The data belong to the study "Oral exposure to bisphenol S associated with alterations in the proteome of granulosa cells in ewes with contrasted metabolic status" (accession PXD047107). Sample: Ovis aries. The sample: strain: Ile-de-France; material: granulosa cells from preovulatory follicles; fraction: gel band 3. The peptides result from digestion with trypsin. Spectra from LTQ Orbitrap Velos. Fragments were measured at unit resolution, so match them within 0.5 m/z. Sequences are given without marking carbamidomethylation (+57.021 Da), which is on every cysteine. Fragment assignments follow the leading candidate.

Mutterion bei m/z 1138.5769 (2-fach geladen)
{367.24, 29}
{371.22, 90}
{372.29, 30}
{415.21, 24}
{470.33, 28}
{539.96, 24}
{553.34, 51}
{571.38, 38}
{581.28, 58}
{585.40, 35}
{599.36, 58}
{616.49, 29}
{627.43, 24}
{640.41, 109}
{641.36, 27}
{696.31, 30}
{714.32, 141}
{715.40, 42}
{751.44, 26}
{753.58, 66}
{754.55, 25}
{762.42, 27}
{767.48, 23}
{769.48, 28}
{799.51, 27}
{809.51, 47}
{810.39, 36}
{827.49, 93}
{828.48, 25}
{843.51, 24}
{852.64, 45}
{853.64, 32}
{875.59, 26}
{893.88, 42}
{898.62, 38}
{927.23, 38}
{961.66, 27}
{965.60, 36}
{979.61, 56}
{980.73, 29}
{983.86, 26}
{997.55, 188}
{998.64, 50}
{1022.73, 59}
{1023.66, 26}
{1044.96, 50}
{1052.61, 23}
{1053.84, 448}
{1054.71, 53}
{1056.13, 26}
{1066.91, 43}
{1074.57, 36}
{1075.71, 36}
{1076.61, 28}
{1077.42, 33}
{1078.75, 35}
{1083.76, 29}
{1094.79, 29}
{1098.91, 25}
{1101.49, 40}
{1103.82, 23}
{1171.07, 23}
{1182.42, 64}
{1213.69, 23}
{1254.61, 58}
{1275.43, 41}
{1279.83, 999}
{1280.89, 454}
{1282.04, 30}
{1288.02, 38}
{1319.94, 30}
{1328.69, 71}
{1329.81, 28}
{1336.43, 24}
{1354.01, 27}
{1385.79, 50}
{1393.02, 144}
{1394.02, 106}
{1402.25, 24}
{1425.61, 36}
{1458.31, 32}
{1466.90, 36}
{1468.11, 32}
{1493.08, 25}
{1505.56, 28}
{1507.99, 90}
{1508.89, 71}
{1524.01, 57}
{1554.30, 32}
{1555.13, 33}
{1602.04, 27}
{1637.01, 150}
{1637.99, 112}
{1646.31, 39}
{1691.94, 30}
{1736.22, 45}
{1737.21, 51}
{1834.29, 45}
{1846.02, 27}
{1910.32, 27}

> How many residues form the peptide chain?
The peptide is 22 residues long.

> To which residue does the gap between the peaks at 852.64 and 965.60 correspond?
The residue matching the gap of 112.96 is leucine or isoleucine (L/I), residue mass 113.08.

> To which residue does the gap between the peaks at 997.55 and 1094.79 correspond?
The spacing comes out at 97.24. That corresponds to proline (P), residue mass 97.05.

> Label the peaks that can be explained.
- y3 +GYK, 367.24
- y5 +SV, 553.34
- y7 +LS, 753.58
- y8 +V, 852.64
- y9 +L, 965.60
- y10 +G, 1022.73
- y12 +PC, 1279.83
- y13 +L, 1393.02
- y14 +D, 1507.99
- y20²⁺, 1053.84
- b8, 769.48
- b10 +DL, 997.55
- b11 +P, 1094.79
- b12 +C, 1254.61
- b15 +GLV, 1524.01
- b8-H2O, 751.44
- b10-H2O, 979.61
- y6 or b7, 640.41
- y15 or b16, 1637.01
- b10-H2O iso1, 980.73
- b10 iso1, 998.64
- y10 iso1, 1023.66
- y12 iso1, 1280.89
- y13 iso1, 1394.02
- y14 iso1, 1508.89

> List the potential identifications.
AVPTGDVEDLPCGLVLSSVGYK
Estimated confidence: firm

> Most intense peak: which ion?
The m/z 1279.83 peak is y12, meaning the last 12 residues (PCGLVLSSVGYK), charge 1+.

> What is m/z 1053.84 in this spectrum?
Peak at m/z 1053.84, assigned y20²⁺: the last 20 residues (PTGDVEDLPCGLVLSSVGYK), charge 2+.

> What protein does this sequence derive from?
Ferredoxin reductase (FDXR, A0AC11E6Y9), residues 354 to 375; the same sequence is also encoded elsewhere (other genes: 1).

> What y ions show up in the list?
y3, y5, y7, y8, y9, y10, y12, y13, y14 and y20.